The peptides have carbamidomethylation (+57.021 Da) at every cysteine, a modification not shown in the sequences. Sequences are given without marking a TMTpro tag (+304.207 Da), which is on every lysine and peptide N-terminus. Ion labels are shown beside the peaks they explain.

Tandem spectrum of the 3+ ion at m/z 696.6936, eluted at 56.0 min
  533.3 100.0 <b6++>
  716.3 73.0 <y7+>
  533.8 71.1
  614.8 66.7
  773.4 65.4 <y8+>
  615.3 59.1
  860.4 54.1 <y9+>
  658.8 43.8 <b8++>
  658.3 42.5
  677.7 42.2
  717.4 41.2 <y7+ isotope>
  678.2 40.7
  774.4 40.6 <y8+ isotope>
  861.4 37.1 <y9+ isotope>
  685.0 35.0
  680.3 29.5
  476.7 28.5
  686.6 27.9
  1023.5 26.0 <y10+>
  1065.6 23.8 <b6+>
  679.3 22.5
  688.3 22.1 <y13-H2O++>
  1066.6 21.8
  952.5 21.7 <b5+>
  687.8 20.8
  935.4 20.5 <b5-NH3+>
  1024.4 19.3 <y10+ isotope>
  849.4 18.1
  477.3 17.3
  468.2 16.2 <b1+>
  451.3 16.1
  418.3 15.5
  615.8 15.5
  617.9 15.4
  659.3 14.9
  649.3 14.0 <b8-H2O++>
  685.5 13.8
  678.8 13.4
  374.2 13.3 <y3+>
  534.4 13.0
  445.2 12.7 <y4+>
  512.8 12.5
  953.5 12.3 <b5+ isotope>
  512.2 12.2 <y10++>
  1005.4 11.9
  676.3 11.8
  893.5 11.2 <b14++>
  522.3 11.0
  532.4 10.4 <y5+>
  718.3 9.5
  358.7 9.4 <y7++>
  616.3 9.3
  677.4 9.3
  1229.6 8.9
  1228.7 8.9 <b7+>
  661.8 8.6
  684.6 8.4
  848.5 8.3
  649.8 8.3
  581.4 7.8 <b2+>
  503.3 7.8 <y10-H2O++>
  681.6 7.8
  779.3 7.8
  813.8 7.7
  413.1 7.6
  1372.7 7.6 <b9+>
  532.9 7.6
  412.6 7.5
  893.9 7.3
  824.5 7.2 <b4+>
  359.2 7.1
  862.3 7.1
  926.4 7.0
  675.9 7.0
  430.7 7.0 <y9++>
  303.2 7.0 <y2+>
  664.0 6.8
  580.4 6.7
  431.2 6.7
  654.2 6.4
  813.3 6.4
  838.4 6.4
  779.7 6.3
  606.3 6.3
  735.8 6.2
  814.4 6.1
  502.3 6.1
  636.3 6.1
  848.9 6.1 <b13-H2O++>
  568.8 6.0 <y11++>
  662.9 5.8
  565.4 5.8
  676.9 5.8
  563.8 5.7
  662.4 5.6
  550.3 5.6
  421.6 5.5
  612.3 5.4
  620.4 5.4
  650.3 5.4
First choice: YLNEQLYSGPSSAAQR, probability 99%
Modified residues: only the fixed ones
Bonds covered: 12 of 15
Protein's organism: Homo sapiens
Order taken from the database: N3-E4, P10-S11, Q15-R16

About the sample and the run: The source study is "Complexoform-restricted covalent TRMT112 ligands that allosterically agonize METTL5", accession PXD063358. The analysed material came from Homo sapiens. Sample conditions: strain: Ramos; material: cells; extract: streptavidin enrichment of probe-labelled proteins (protein-directed ABPP); method: TMT multiplex, MS3, Orbitrap; multiplexed conditions: DMSO or competitors FWG-1A, FWG-1B, FWG-2A, FWG-2B (50 µM, 3 h) followed by alkyne probes FWG-3A, FWG-3B, FWG-4A, FWG-4B (10 µM, 1 h); fraction: 07. Digested with trypsin. Fragment ions were generated by CID. The fragment scans are low resolution (about ±0.5 m/z).